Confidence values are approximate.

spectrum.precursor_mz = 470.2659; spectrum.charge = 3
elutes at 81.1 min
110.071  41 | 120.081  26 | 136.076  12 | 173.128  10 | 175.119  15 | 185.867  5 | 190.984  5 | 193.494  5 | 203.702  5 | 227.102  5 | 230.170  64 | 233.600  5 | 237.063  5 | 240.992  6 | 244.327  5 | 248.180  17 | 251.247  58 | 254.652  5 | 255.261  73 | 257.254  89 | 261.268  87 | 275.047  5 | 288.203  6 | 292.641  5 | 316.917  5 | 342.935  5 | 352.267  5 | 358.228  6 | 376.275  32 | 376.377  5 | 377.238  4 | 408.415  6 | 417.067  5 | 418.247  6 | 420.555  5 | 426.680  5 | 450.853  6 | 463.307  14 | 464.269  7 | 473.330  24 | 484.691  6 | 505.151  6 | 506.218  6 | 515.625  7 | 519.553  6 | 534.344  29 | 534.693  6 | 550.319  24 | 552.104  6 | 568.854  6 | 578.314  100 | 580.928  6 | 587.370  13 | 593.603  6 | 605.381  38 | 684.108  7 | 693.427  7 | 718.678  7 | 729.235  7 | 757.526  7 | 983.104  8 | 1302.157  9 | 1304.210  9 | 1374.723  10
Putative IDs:
  [TMT6plex]-FSNPEAASK[TMT6plex], confident, 99%
Mods: a TMT 6/10/11-plex tag on the N-terminus and a TMT 6/10/11-plex tag on K9; Chemical formula: C57[13C]8H103N13[15N]2O19; Monoisotopic mass: 1407.7764 Da; Precursor mass error: -0.4 ppm; Share of listed intensity explained: 34%; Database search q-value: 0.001; Neutral mass: 1407.776 Da
Fragment annotation: 376.275 = y1; 463.307 = y2; 534.344 = y3; 605.381 = y4; 377.238 = b1; 464.269 = b2; 578.314 = b3; 587.370 = y4-H2O; 550.319 = a3; 120.081 = F immonium; 230.170 = intact tag

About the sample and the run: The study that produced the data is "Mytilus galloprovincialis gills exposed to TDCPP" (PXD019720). Derived from Mytilus galloprovincialis. Sample details: run type: fraction series; material: gills; mixed conditions: control, solvent control (acetone) and TDCPP 10 µg/L at 7 and 28 days; extract: high pH reversed-phase peptide fraction; fraction: fraction 5. Cleaved with trypsin. Instrument for these spectra: LTQ Orbitrap Elite.